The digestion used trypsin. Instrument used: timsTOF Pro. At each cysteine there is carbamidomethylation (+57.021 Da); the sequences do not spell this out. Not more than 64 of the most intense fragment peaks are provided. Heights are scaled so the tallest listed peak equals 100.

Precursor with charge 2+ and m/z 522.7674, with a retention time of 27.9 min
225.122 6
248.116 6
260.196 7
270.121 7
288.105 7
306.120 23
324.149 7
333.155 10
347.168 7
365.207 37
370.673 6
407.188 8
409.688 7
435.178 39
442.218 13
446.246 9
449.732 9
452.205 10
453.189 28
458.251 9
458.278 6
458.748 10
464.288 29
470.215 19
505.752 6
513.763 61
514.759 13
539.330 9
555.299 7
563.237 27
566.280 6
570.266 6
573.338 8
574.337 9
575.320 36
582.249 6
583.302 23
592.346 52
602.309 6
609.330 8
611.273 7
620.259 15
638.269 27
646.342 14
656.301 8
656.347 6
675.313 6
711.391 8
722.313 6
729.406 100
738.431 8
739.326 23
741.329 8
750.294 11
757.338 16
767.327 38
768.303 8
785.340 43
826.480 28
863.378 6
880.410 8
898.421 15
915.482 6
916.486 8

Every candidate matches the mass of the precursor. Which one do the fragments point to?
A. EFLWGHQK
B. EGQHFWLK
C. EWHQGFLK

(C)
b and y ions matched to peaks: 3 for A, 5 for B and 11 for C.

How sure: near certain, 99%
Peak identities: {"y2+": 260.196, "y4+": 464.288, "y5+": 592.346, "y6+": 729.406, "y6++": 365.207, "y7+": 915.482, "y7++": 458.251, "b3+": 453.189, "b5+": 638.269, "b6+": 785.340, "b7+": 898.421, "y5-NH3+": 575.320, "y7-NH3++": 449.732, "b3-H2O+": 435.178, "b4-H2O+": 563.237, "b5-H2O+": 620.259, "b6-H2O+": 767.327, "b7-H2O+": 880.410, "a6+": 757.338, "precursor-H2O++": 513.763, "internal QGF": 333.155, "internal WHQ": 452.205, "internal HQGF": 470.215}